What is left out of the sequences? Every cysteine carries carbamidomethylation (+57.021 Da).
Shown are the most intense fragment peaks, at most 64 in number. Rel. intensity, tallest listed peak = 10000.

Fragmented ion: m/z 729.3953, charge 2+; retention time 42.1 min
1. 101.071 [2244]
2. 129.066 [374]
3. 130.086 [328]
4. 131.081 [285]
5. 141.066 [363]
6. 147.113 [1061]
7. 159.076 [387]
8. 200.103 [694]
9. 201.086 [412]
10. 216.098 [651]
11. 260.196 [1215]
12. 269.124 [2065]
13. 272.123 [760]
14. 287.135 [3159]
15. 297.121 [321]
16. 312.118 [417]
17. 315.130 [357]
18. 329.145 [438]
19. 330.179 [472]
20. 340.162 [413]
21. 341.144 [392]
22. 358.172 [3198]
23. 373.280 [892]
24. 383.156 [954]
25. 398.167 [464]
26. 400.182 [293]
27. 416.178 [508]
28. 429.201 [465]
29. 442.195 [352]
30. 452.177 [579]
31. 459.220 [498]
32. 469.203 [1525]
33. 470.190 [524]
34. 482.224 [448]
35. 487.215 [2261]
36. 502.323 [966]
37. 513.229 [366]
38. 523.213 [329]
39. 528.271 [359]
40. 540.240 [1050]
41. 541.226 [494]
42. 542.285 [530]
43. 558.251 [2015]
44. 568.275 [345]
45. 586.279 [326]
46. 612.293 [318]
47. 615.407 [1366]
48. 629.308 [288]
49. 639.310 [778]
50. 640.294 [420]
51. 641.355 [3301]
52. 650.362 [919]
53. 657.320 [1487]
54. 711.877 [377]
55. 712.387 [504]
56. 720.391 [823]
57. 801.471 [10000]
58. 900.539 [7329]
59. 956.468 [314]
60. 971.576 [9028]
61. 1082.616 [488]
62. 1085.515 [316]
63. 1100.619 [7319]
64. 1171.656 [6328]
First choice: ASQAEAVADLEIIK, 99%
Modified residues: none | Chemical formula: C63H108N16O23
Fragment matches: 801.471 = y7, 971.576 = y9, 900.539 = y8, 1100.619 = y10, 1171.656 = y11, 641.355 = y12-18^2, 358.172 = b4, 287.135 = b3, 487.215 = b5, 101.071 = immonium Q, 269.124 = b3-18, 558.251 = b6, 469.203 = b5-18, 657.320 = b7, 615.407 = y5, 260.196 = y2, 147.113 = y1, 540.240 = b6-18, 502.323 = y4, 650.362 = y12^2, 373.280 = y3, 720.391 = parent-18^2, 639.310 = b7-18, 272.123 = internal AEA, 200.103 = internal QA, 216.098 = internal SQ, 470.190 = b5-17, 416.178 = internal SQAE, 459.220 = a5, 541.226 = b6-17, 1082.616 = y10-18, 330.179 = a4, 429.201 = internal ADLE, 329.145 = internal QAE, 640.294 = b7-17, 340.162 = b4-18, 201.086 = internal AE, 341.144 = b4-17, 159.076 = b2, 141.066 = b2-18, 130.086 = y1-17, 1085.515 = b11, 956.468 = b10, 400.182 = internal QAEA, 131.081 = a2

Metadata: Recorded for this sample: run type: standard. Which fragmentation method? HCD. These are synthetic peptides, not a digest.